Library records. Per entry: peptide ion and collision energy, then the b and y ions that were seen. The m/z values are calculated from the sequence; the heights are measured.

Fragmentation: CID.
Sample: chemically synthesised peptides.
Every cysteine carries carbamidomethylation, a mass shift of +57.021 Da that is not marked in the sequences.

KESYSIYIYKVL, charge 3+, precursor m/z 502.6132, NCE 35
Peak: 173.092 / 30 b3++ | Peak: 231.170 / 60 y2 | Peak: 258.145 / 20 b2 | Peak: 318.210 / 370 y5++ | Peak: 354.682 / 70 b6++ | Peak: 359.265 / 130 y3 | Peak: 399.742 / 840 y6++ | Peak: 436.213 / 770 b7++
Peak: 456.284 / 60 y7++ | Peak: 492.755 / 830 b8++ | Peak: 522.329 / 980 y4 | Peak: 574.287 / 80 b9++ | Peak: 595.272 / 210 b5 | Peak: 635.413 / 680 y5 | Peak: 638.335 / 270 b10++ | Peak: 687.869 / 1000 b11++
Peak: 708.356 / 970 b6 | Peak: 798.476 / 380 y6 | Peak: 871.420 / 390 b7 | Peak: 984.504 / 30 b8

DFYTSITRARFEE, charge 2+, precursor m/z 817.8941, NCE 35
Peak: 580.273 / 10 y4 | Peak: 605.315 / 20 y10++ | Peak: 606.312 / 70 b10++ | Peak: 651.310 / 40 y5 | Peak: 679.846 / 20 b11++ | Peak: 686.846 / 50 y11++ | Peak: 744.367 / 140 b12++ | Peak: 760.381 / 1000 y12++
Peak: 984.479 / 20 b8 | Peak: 1055.516 / 10 b9

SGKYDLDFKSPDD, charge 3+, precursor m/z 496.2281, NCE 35
Peak: 249.072 / 34 y2 | Peak: 273.156 / 22 b3 | Peak: 276.127 / 34 b5++ | Peak: 332.669 / 247 b6++ | Peak: 346.124 / 112 y3 | Peak: 354.664 / 348 y6++ | Peak: 390.182 / 764 b7++ | Peak: 412.177 / 393 y7++
Peak: 433.157 / 135 y4 | Peak: 436.219 / 22 b4 | Peak: 463.716 / 214 b8++ | Peak: 468.719 / 259 y8++ | Peak: 527.764 / 112 b9++ | Peak: 551.246 / 124 b5 | Peak: 561.251 / 315 y5 | Peak: 571.280 / 101 b10++
Peak: 607.764 / 11 y10++ | Peak: 619.806 / 67 b11++ | Peak: 664.330 / 393 b6 | Peak: 671.812 / 34 y11++ | Peak: 677.320 / 1000 b12++ | Peak: 700.322 / 45 y12++ | Peak: 708.320 / 551 y6 | Peak: 779.357 / 270 b7
Peak: 823.347 / 214 y7 | Peak: 926.425 / 34 b8

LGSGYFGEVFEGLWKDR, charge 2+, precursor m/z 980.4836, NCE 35
Peak: 290.146 / 30 y2 | Peak: 418.241 / 90 y3 | Peak: 478.230 / 30 b5 | Peak: 575.306 / 20 y9++ | Peak: 604.320 / 360 y4 | Peak: 625.298 / 50 b6 | Peak: 639.828 / 10 y10++ | Peak: 668.338 / 50 y11++
Peak: 717.404 / 80 y5 | Peak: 741.872 / 300 y12++ | Peak: 774.426 / 830 y6 | Peak: 811.362 / 70 b8 | Peak: 823.404 / 140 y13++ | Peak: 835.914 / 30 b15++ | Peak: 851.915 / 150 y14++ | Peak: 893.428 / 90 b16++
Peak: 895.431 / 430 y15++ | Peak: 903.468 / 370 y7 | Peak: 910.430 / 90 b9 | Peak: 923.942 / 320 y16++ | Peak: 1050.537 / 1000 y8 | Peak: 1057.499 / 50 b10 | Peak: 1149.605 / 620 y9 | Peak: 1186.542 / 120 b11
Peak: 1243.563 / 20 b12 | Peak: 1278.648 / 200 y10 | Peak: 1335.669 / 910 y11 | Peak: 1356.647 / 60 b13 | Peak: 1482.738 / 460 y12 | Peak: 1542.726 / 30 b14 | Peak: 1645.801 / 20 y13 | Peak: 1670.821 / 20 b15
Peak: 1702.822 / 10 y14 | Peak: 1785.848 / 140 b16

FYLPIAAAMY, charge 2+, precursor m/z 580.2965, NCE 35
Peak: 182.081 / 329 y1 | Peak: 311.139 / 139 b2 | Peak: 313.122 / 253 y2 | Peak: 384.159 / 481 y3 | Peak: 424.223 / 582 b3 | Peak: 455.196 / 582 y4 | Peak: 521.276 / 89 b4 | Peak: 526.233 / 456 y5
Peak: 634.360 / 481 b5 | Peak: 639.317 / 38 y6 | Peak: 705.397 / 836 b6 | Peak: 736.370 / 696 y7 | Peak: 776.434 / 1000 b7 | Peak: 847.471 / 506 b8 | Peak: 849.454 / 165 y8 | Peak: 978.512 / 949 b9